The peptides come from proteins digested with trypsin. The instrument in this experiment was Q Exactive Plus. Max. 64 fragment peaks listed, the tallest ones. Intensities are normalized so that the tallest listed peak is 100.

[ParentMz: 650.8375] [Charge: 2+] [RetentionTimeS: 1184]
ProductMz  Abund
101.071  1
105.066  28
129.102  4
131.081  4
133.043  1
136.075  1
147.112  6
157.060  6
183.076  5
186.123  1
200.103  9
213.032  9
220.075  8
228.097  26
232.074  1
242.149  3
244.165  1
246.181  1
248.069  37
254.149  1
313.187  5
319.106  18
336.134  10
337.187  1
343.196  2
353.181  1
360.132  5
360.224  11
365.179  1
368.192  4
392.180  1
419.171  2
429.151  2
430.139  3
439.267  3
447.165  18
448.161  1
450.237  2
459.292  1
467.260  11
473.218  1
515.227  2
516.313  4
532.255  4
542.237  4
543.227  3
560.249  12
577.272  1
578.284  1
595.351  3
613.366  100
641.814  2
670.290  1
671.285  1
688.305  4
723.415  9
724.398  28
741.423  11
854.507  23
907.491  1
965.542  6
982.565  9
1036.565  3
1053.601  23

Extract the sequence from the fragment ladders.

The 2+ precursor at m/z 650.8375 corresponds to a neutral mass of 1299.660 Da.

y series, reading in from the C-terminus, initial value water plus a proton (19.018):
y1 147.112: +128.094 = K
y2 246.181: +99.069 = V
y3 360.224: +114.043 = N
y4 459.292: +99.068 = V
y5 516.313: +57.021 = G
y6 613.366: +97.053 = P
y7 741.423: +128.057 = Q
y8 854.507: +113.084 = L/I
y9 982.565: +128.058 = Q
y10 1053.601: +71.036 = A
The last y ion falls 247.07 short of MH+, which corresponds to a gap, perhaps C(+57.02) + S

b series, reading in from the N-terminus, initial value a proton (1.007):
b2 248.069: +247.062 = a gap, perhaps C(+57.02) + S
b3 319.106: +71.037 = A
b4 447.165: +128.059 = Q
b5 560.249: +113.084 = L/I
b6 688.305: +128.056 = Q

Partial sequence: {247.062}AQLQPGVNVK. L stands for leucine or isoleucine, which have the same mass.

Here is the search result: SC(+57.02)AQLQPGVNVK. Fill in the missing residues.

- SC(+57.02): calculated 247.063, observed 247.062
Peptide mass: 1299.661 Da (calculated).

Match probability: 0.99
Identified fragments: y6 at 613.366, b2 at 248.069, y7-NH3 at 724.398, y10 at 1053.601, y8 at 854.507, b4 at 447.165, b3 at 319.106, b5 at 560.249, int(QLQP) at 467.260, y7 at 741.423, y3 at 360.224, y9 at 982.565, int(AQ) at 200.103, a2 at 220.075, y9-NH3 at 965.542, y1 at 147.112, int(C(+57.02)AQ) at 360.132, int(AQL) at 313.187, int(PGVN) at 368.192, b6 at 688.305, y5 at 516.313, b5-H2O at 542.237, a5 at 532.255, y1-H2O at 129.102, b4-NH3 at 430.139, int(QL) at 242.149, b5-NH3 at 543.227, y3-NH3 at 343.196, b4-H2O at 429.151, a4 at 419.171, int(PGV) at 254.149, y2 at 246.181, Imm-C(cam) at 133.043, Imm-Q at 101.071, int(C(+57.02)A) at 232.074, b6-H2O at 670.290, b6-NH3 at 671.285, y4 at 459.292, int(C(+57.02)AQL) at 473.218